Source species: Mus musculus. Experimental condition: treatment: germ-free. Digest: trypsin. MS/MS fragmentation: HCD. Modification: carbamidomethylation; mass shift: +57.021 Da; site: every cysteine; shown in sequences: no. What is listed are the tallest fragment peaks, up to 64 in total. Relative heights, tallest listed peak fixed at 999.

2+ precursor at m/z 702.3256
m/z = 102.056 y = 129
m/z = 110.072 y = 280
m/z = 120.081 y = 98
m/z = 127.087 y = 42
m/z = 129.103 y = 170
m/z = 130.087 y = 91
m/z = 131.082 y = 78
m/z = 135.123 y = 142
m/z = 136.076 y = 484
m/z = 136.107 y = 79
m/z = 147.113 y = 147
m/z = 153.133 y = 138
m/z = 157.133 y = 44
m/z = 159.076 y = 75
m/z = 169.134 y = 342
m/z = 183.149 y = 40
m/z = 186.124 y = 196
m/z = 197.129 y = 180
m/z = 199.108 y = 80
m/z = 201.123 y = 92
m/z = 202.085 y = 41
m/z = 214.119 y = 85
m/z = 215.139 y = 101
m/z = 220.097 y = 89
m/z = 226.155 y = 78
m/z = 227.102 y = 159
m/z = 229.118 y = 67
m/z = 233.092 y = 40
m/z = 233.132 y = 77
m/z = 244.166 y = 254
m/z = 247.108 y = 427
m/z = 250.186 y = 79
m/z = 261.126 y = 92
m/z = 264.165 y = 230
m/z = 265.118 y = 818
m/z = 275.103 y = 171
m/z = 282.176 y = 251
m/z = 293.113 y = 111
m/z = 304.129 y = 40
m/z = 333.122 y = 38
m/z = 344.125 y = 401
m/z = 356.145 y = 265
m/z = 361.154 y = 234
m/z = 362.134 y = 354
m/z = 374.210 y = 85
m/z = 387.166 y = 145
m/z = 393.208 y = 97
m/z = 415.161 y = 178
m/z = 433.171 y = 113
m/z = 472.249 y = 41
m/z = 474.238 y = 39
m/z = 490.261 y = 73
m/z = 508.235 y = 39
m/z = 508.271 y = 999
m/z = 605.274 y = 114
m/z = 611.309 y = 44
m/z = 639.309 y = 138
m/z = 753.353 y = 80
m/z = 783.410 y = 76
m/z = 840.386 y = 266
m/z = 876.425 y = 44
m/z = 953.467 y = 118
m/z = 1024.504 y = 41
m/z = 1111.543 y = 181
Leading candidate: EYSALSNMPEEK[Label:13C(6)]
Probability: 0.99
Modified residues: a heavy SILAC label on K12
Elemental formula: C53[13C]6H92N14O23S
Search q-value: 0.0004
Taxon: Mus musculus
Precursor neutral mass: 1402.637 Da
Ions assigned: 102.06: a1, 131.08: int SA-CO, 135.12: y1-H2O, 136.08: immonium Y, 136.11: y1-NH3, 153.13: y1, 159.08: int SA, 199.11: int PE-CO, 201.12: int LS, 227.10: int PE, 264.17: y2-H2O, 265.12: a2, 275.10: b2-H2O, 282.18: y2, 293.11: b2, 333.12: int SNM, 356.15: int PEE, 362.13: b3-H2O, 393.21: y3-H2O, 433.17: b4-H2O, 490.26: y4-H2O, 508.27: y4, 639.31: y5, 753.35: y6, 840.39: y7, 953.47: y8, 1024.50: y9, 1111.54: y10